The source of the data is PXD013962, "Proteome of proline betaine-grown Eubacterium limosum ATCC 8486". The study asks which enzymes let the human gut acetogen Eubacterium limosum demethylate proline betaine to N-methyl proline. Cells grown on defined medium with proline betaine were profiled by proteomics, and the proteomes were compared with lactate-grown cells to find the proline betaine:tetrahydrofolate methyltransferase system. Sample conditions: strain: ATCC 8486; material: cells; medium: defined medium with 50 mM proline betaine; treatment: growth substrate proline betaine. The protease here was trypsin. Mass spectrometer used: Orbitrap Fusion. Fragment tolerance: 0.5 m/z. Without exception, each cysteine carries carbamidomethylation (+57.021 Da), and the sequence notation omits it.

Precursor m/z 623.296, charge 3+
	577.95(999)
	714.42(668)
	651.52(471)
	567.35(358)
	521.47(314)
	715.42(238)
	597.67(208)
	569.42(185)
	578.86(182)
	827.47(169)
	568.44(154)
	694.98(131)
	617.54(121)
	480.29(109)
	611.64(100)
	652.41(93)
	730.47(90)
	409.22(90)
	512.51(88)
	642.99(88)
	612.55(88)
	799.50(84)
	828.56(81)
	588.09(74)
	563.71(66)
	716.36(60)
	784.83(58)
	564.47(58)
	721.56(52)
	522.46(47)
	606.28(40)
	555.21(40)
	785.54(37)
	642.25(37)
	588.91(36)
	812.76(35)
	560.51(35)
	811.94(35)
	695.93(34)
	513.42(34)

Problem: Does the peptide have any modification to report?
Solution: No.

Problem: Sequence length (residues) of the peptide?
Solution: 16 residues long.

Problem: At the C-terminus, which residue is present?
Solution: It is arginine (R).

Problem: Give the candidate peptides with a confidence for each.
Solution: KDHADTMNQLFSAYAR - secure, 99%

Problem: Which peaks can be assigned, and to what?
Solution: 409.22 y3; 480.29 y4; 714.42 y6; 827.47 y7; 799.50 b7; 521.47 b9^2; 577.95 b10^2; 694.98 b12^2; 730.47 b13^2; 811.94 b14^2; 512.51 b9-H2O^2; 567.35 y5 or b5; 651.52 y11^2 or b11^2; 617.54 precursor-H2O^3; 715.42 y6+i; 828.56 y7+i

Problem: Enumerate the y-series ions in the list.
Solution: y3, y4, y6 and y7.